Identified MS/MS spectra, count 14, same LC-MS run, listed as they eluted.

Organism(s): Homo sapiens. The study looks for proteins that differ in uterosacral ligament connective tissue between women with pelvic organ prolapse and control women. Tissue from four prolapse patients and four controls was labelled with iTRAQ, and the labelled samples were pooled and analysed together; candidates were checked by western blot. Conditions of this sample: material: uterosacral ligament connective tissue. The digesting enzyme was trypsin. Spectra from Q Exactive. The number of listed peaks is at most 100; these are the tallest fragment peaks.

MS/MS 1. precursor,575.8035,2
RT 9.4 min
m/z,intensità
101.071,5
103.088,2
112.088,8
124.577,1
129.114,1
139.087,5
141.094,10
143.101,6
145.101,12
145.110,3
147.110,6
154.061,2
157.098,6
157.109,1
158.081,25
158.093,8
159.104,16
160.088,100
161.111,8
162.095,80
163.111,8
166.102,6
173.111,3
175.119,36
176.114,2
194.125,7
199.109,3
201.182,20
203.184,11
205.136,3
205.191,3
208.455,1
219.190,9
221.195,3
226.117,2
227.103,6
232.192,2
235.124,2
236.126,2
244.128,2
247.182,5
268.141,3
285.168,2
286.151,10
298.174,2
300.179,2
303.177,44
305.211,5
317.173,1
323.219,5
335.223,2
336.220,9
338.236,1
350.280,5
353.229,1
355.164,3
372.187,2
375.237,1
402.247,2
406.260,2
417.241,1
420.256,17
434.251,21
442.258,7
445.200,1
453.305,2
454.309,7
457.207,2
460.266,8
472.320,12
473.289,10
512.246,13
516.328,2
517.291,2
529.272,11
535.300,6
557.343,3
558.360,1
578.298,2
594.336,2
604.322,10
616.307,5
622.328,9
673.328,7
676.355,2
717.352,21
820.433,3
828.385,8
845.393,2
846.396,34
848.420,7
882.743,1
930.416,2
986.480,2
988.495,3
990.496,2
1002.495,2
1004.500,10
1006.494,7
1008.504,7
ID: [+304.2054]-ETSPEQR
Assignment confidence: 95%
Share of listed intensity explained: 28%
Ion assignments:
mz,ion
101.07,Q immonium
112.09,R-NH3 immonium
129.11,R immonium
157.11,y1-H2O
158.09,y1-NH3
175.12,y1
285.17,y2-H2O
286.15,y2-NH3
303.18,y2
305.21,intact tag
406.26,a1
434.25,b1
512.25,y4-NH3
517.29,b2-H2O
529.27,y4
535.30,b2
594.34,a3
604.32,b3-H2O
616.31,y5
622.33,b3
717.35,y6
820.43,a5
848.42,b5

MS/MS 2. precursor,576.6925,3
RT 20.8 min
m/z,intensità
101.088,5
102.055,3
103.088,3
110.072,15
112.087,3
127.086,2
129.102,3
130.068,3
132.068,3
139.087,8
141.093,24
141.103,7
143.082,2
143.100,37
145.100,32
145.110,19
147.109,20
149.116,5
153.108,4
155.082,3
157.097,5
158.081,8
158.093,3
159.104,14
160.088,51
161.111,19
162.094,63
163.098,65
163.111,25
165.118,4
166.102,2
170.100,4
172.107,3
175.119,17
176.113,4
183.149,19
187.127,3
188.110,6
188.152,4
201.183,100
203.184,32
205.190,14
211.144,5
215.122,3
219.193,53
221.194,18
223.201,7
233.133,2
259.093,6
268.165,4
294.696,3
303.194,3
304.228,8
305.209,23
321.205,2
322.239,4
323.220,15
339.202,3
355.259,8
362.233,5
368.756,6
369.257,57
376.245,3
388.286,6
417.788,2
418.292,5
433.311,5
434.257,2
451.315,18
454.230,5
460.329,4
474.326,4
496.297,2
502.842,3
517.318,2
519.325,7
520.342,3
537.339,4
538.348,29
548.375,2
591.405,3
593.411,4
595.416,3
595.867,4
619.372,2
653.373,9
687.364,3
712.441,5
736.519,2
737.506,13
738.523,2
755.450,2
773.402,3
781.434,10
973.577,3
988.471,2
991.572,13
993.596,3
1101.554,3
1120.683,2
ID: [+304.2054]-K[+304.2054]PIGADSK[+304.2054]
Assignment confidence: 99%
Share of listed intensity explained: 18%
Ion assignments:
mz,ion
305.21,intact tag
369.26,b1++
417.79,b2++
451.32,y1
474.33,b3++
496.30,y7++
502.84,b4++
520.34,y2-H2O
538.35,y2
595.87,b6++
653.37,y3
737.51,b1
781.43,y5
973.58,y7-H2O
991.57,y7

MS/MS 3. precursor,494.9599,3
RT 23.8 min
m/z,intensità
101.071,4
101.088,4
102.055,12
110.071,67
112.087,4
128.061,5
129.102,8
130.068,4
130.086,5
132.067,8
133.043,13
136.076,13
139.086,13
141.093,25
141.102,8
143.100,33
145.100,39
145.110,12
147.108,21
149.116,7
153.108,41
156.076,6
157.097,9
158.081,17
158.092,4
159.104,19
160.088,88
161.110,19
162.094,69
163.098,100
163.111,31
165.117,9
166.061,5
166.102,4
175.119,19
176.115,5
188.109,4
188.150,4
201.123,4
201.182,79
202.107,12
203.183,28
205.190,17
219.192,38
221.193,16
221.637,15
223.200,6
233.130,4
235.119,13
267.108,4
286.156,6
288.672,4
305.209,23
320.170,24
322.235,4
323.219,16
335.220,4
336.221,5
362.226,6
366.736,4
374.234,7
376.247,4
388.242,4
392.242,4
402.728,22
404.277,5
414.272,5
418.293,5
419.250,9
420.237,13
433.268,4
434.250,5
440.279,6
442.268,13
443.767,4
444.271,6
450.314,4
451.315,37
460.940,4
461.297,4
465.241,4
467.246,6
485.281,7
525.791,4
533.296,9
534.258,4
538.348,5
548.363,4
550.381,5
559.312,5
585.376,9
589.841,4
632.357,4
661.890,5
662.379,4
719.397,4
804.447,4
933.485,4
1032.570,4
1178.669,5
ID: [+304.2054]-DRLDEVK[+304.2054]
Assignment confidence: 90%
Share of listed intensity explained: 11%
Ion assignments:
mz,ion
102.06,E immonium
112.09,R-NH3 immonium
288.67,b2++
305.21,intact tag
392.24,a1
402.73,b4++
420.24,b1
451.32,y1
467.25,b5++
550.38,y2
559.31,b2-NH3
804.45,b4
933.49,b5
1032.57,b6

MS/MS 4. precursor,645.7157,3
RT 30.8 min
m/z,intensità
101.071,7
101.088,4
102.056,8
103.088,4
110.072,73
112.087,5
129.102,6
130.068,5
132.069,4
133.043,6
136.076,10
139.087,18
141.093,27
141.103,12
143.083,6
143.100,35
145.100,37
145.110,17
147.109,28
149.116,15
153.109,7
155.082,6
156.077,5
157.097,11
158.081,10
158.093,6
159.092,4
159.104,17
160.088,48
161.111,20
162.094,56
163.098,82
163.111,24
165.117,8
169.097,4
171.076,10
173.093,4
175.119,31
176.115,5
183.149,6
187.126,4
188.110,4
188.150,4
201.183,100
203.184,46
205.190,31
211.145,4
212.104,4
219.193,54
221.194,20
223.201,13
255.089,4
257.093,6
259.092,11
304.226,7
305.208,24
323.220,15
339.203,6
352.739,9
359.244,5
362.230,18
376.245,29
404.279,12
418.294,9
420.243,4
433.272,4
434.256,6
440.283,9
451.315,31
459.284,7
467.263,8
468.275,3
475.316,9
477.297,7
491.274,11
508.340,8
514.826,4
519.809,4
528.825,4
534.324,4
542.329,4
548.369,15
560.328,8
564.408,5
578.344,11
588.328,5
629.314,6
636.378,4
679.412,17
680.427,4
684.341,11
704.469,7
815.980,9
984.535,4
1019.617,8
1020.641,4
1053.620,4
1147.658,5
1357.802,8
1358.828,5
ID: [+304.2054]-ATTPLQTVDRPK[+304.2054]
Assignment confidence: 90%
Share of listed intensity explained: 12%
Ion assignments:
mz,ion
101.07,Q immonium
112.09,R-NH3 immonium
352.74,y3++
376.25,b1
451.32,y1
459.28,b2-H2O
477.30,b2
548.37,y2
560.33,b3-H2O
578.34,b3
679.41,y9++
704.47,y3
1019.62,y6
1147.66,y7
1357.80,y9

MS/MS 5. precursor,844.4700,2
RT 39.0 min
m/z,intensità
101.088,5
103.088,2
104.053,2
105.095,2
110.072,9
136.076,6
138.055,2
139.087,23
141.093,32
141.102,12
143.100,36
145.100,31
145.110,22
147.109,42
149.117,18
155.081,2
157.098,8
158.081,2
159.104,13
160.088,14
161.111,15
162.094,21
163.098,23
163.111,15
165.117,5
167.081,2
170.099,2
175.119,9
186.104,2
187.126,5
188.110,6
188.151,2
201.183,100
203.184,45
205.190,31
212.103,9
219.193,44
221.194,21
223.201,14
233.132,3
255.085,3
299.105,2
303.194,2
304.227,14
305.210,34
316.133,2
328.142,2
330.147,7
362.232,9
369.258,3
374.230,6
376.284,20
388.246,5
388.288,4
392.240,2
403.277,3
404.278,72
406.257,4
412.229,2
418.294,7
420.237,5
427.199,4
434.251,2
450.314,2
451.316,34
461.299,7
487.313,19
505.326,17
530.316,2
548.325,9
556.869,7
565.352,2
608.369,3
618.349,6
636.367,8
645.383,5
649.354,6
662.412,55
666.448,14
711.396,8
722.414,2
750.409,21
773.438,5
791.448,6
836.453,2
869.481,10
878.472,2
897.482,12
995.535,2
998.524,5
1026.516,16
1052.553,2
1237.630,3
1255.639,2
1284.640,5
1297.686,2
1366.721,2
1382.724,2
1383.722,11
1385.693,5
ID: [+304.2054]-VTMNFEPNK[+304.2054]
Assignment confidence: 99%
Share of listed intensity explained: 31%
Ion assignments:
mz,ion
104.05,M immonium
305.21,intact tag
376.28,a1
404.28,b1
451.32,y1
487.31,b2-H2O
505.33,b2
548.33,y2-NH3
565.35,y2
608.37,a3
618.35,b3-H2O
636.37,b3
645.38,y3-NH3
662.41,y3
722.41,a4
750.41,b4
773.44,y4-H2O
791.45,y4
869.48,a5
897.48,b5
998.52,a6
1026.52,b6
1052.55,y6
1284.64,y8

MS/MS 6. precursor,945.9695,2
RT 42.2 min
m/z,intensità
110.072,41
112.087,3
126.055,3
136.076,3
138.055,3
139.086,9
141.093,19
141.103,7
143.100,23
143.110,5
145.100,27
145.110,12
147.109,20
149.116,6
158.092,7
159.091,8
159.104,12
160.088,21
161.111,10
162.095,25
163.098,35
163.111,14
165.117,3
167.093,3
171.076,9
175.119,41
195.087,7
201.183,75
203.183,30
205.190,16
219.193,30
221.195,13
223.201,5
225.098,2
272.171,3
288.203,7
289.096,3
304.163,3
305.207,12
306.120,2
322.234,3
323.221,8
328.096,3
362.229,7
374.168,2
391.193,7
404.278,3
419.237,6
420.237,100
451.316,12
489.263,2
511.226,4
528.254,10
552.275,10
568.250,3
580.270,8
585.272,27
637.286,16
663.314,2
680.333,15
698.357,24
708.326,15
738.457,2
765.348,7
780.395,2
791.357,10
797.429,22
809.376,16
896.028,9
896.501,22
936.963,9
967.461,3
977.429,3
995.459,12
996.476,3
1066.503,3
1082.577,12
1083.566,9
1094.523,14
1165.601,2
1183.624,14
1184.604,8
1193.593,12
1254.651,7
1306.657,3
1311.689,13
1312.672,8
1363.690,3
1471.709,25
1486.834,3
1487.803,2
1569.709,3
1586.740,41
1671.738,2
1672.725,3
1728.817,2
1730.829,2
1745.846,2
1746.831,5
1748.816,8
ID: [+304.2054]-DC[+57.0215]GATWVVLGHSER
Assignment confidence: 99%
Share of listed intensity explained: 47%
Ion assignments:
mz,ion
110.07,H immonium
112.09,R-NH3 immonium
158.09,y1-NH3
159.09,W immonium
167.09,int GH-CO
175.12,y1
195.09,int GH
225.10,int HS
289.10,int C[+57.0215]GA
304.16,y2
374.17,y3-NH3
391.19,y3
420.24,b1
511.23,y4-NH3
528.25,y4
552.28,a2
568.25,y5-NH3
580.27,b2
585.27,y5
637.29,b3
680.33,a4
698.36,y6
708.33,b4
780.40,y7-NH3
791.36,b5-H2O
797.43,y7
809.38,b5
896.50,y8
936.96,precursor-H2O++
967.46,a6
977.43,b6-H2O
995.46,b6
1082.58,y9
1094.52,b7
1165.60,y10-H2O
1183.62,y10
1193.59,b8
1254.65,y11
1306.66,b9
1311.69,y12
1363.69,b10
1471.71,y13

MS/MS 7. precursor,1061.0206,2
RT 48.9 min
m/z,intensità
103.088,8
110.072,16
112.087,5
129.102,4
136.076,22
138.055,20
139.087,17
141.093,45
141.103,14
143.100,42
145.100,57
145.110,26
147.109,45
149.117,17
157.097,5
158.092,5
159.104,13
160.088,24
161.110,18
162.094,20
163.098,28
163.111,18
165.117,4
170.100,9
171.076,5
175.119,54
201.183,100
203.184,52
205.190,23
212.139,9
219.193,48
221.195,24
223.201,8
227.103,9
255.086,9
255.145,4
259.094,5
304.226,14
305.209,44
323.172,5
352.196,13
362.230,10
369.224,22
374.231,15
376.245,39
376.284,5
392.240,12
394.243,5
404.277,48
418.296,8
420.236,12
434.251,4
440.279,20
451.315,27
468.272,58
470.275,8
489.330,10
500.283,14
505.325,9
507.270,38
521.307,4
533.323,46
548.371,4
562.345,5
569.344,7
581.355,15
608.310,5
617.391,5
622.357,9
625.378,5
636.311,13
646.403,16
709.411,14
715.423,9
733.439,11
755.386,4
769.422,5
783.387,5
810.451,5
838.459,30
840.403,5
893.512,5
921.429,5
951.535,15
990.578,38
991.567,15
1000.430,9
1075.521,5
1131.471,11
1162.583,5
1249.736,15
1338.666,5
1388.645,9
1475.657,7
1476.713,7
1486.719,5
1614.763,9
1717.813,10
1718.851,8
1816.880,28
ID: [+304.2054]-SDEFGC[+57.0215]MPPQVVTPPR
Assignment confidence: 99%
Share of listed intensity explained: 16%
Ion assignments:
mz,ion
112.09,R-NH3 immonium
158.09,y1-NH3
175.12,y1
255.15,y2-NH3
352.20,y3-NH3
369.22,y3
392.24,b1
470.28,y4
507.27,b2
569.34,y5
608.31,a3
636.31,b3
755.39,a4
783.39,b4
840.40,b5
893.51,y8
990.58,y9
1000.43,b6
1131.47,b7
1338.67,y12
1614.76,y14

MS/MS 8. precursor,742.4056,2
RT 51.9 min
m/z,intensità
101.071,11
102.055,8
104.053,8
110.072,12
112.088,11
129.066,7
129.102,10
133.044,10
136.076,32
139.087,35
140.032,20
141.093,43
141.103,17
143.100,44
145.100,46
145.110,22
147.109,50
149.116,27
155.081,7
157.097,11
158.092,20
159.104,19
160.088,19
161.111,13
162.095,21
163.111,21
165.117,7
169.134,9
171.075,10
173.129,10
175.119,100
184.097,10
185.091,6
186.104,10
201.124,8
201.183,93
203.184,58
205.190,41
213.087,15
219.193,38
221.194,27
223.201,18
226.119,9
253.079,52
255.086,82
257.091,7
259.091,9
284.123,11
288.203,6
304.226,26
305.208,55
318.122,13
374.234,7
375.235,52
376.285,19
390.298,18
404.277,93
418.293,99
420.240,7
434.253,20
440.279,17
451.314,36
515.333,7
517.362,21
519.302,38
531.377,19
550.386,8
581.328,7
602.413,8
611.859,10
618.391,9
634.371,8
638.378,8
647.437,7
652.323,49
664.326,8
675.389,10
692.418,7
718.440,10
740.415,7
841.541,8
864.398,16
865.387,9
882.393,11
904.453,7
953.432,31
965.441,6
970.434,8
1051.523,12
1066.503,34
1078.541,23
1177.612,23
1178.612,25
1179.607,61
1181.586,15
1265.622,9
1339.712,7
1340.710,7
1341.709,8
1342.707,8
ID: [+304.2054]-LIASMSSDSLR
Assignment confidence: 99%
Share of listed intensity explained: 22%
Ion assignments:
mz,ion
104.05,M immonium
112.09,R-NH3 immonium
158.09,y1-NH3
175.12,y1
288.20,y2
375.24,y3
390.30,a1
418.29,b1
531.38,b2
602.41,b3
664.33,y6
864.40,y8-H2O
865.39,y8-NH3
882.39,y8
953.43,y9
1066.50,y10
1178.61,b9-H2O

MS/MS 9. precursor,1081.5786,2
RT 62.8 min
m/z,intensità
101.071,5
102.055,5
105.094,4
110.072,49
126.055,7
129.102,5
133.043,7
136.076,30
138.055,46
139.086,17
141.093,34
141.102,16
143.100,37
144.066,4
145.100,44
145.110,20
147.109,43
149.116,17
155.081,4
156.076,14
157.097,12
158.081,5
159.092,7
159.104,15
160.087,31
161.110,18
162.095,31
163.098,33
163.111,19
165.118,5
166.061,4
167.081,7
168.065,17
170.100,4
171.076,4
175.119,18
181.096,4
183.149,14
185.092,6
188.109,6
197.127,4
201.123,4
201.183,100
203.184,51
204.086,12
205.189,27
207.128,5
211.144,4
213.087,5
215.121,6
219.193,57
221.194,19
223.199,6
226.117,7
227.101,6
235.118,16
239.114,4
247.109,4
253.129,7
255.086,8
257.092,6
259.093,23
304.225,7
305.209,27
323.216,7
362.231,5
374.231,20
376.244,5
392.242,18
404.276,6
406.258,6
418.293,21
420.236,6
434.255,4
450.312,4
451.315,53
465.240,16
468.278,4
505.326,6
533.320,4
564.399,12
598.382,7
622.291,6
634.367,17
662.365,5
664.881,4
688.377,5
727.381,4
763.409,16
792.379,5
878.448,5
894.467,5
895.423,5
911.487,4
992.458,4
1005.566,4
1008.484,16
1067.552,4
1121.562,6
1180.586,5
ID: [+304.2054]-SLEEMNINTDIFK[+304.2054]
Assignment confidence: 90%
Share of listed intensity explained: 12%
Ion assignments:
mz,ion
102.06,E immonium
305.21,intact tag
392.24,b1
451.32,y1
505.33,b2
598.38,y2
634.37,b3
763.41,b4
1008.48,b6

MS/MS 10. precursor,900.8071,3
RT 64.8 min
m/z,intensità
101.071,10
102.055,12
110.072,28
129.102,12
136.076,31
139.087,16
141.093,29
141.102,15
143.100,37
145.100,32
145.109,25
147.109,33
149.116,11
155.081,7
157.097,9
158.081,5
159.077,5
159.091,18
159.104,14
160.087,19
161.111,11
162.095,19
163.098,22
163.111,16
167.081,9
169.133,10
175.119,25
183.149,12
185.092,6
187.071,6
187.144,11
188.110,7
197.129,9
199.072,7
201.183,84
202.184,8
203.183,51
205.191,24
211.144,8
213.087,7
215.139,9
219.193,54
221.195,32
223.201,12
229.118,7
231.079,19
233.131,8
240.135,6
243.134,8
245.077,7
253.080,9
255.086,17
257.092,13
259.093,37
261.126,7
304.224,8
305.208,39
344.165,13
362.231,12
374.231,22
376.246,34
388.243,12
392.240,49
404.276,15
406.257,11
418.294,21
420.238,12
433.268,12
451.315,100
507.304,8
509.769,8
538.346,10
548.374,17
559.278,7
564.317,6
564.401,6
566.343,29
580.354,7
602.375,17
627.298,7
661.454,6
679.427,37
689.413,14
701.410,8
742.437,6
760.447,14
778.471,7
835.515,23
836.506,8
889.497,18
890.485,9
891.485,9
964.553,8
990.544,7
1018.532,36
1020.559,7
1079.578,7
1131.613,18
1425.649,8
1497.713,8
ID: [+304.2054]-SPLSAEELM[+15.9949]TIEDEGVLDK[+304.2054]
Assignment confidence: 99%
Share of listed intensity explained: 25%
Ion assignments:
mz,ion
102.06,E immonium
305.21,intact tag
392.24,b1
451.32,y1
566.34,y2
602.38,b3
627.30,int PLSAEE
679.43,y3
689.41,b4
742.44,b5-H2O
760.45,b5
835.52,y5
889.50,b6
964.55,y6
1018.53,b7
1079.58,y7
1131.61,b8

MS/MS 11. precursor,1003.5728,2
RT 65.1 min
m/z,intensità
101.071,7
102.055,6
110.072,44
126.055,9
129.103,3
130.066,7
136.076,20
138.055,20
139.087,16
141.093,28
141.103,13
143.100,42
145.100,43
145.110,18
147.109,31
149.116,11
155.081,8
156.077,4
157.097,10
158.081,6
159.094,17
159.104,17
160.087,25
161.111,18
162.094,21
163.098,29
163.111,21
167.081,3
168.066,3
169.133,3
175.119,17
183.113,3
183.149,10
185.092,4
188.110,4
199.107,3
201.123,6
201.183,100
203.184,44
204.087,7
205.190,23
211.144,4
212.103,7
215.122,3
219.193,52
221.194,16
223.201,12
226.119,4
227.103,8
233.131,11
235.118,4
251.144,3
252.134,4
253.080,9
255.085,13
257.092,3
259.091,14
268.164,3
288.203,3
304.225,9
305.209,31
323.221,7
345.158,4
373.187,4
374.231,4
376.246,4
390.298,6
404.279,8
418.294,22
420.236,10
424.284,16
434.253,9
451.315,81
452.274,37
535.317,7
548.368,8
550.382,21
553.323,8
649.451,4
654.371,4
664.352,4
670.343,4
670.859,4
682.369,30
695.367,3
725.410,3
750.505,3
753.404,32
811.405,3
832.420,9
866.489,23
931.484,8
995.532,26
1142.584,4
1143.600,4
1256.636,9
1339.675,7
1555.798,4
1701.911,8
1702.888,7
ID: [+304.2054]-FTEALEFNTVVK[+304.2054]
Assignment confidence: 99%
Share of listed intensity explained: 26%
Ion assignments:
mz,ion
102.06,E immonium
305.21,intact tag
424.28,a1
451.32,y1
452.27,b1
535.32,b2-H2O
550.38,y2
553.32,b2
649.45,y3
654.37,a3
664.35,b3-H2O
682.37,b3
725.41,a4
750.51,y4
753.40,b4
866.49,b5
995.53,b6
1142.58,b7
1256.64,b8
1339.68,b9-H2O
1555.80,b11

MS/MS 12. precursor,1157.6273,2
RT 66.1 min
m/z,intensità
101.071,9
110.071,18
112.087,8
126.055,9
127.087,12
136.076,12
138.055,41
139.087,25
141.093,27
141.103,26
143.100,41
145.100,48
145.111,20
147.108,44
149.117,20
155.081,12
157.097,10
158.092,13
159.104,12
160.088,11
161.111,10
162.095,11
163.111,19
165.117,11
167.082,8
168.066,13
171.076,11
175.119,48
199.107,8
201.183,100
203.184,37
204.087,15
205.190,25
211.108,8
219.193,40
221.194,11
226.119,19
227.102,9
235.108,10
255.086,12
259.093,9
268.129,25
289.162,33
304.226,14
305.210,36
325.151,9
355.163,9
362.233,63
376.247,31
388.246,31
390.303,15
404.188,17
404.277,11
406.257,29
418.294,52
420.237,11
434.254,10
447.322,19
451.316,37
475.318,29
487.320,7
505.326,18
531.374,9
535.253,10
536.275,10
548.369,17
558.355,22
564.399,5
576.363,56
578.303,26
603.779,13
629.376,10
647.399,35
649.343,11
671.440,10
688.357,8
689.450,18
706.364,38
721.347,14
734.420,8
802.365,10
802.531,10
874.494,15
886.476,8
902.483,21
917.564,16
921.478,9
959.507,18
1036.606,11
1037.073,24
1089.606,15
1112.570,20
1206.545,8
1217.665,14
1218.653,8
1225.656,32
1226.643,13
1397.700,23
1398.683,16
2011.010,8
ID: [+304.2054]-GLTLLDGDLPEQENVLQR
Assignment confidence: 99%
Share of listed intensity explained: 23%
Ion assignments:
mz,ion
101.07,Q immonium
112.09,R-NH3 immonium
158.09,y1-NH3
175.12,y1
355.16,int PEQ
362.23,b1
447.32,a2
475.32,b2
548.37,a3
558.36,b3-H2O
576.36,b3
629.38,y5
671.44,b4-H2O
689.45,b4
802.53,b5
886.48,y7
917.56,b6
1089.61,b8
1112.57,y9
1225.66,y10
1397.70,y12

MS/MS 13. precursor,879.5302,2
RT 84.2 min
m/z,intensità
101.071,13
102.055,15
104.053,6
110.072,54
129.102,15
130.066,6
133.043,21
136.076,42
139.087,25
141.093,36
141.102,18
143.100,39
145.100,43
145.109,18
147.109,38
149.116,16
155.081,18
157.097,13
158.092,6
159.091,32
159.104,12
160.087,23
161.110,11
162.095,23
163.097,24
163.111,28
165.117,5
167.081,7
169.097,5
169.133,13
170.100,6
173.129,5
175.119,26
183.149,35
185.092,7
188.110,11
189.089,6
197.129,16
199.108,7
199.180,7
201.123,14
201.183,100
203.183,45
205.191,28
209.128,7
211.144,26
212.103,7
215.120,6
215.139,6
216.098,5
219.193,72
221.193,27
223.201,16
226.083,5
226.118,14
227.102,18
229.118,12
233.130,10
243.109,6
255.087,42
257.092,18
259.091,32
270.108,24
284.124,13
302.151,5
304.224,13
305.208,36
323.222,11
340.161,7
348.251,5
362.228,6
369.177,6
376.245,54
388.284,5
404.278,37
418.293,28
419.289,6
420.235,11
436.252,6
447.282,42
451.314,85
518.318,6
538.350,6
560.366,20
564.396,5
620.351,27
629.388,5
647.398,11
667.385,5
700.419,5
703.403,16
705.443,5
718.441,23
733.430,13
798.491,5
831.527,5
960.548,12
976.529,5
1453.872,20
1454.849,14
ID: [+304.2054]-AALSALESFLK[+304.2054]
Assignment confidence: 99%
Share of listed intensity explained: 18%
Ion assignments:
mz,ion
102.06,E immonium
305.21,intact tag
348.25,a1
376.25,b1
419.29,a2
447.28,b2
451.31,y1
560.37,b3
564.40,y2
629.39,b4-H2O
647.40,b4
700.42,b5-H2O
718.44,b5
798.49,y4
831.53,b6
960.55,b7

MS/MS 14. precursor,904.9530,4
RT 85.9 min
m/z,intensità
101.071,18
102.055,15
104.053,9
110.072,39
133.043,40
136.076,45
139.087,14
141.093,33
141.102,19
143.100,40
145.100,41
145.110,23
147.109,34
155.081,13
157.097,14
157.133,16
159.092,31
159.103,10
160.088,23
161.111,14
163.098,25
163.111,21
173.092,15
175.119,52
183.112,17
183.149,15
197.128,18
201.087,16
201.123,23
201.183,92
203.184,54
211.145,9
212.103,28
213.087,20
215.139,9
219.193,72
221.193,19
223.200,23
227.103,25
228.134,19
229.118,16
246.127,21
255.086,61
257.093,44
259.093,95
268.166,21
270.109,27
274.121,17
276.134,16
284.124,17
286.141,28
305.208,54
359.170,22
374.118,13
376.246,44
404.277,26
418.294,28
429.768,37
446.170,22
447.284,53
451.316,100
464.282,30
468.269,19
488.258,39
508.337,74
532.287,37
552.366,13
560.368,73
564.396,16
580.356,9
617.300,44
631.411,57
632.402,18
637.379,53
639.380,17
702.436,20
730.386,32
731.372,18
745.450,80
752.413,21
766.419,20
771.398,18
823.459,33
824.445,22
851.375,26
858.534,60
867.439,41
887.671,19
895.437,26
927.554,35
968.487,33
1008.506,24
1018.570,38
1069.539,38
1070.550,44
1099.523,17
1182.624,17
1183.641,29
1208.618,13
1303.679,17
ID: [+304.2054]-AALANLC[+57.0215]IGDVITAIDGENTSNMTHLEAQNR
Assignment confidence: 99%
Share of listed intensity explained: 29%
Ion assignments:
mz,ion
101.07,Q immonium
102.06,E immonium
104.05,M immonium
110.07,H immonium
133.04,C(cam) immonium
175.12,y1
286.14,int IGD
376.25,b1
446.17,int C[+57.0215]IGD
447.28,b2
488.26,y4
560.37,b3
617.30,y5
631.41,b4
730.39,y6
745.45,b5
851.38,y15++
858.53,b6
867.44,y7
968.49,y8
1018.57,b7
1099.52,y9
1303.68,b10
Another precursor seems to contribute: [+304.2054]-YGINTTDIFQTVDLWEGK[+304.2054], charge 3, m/z 903.48; its peaks: y1 451.32, y2 508.34, y3 637.38, y4 823.46, b7 1069.54, b8 1182.62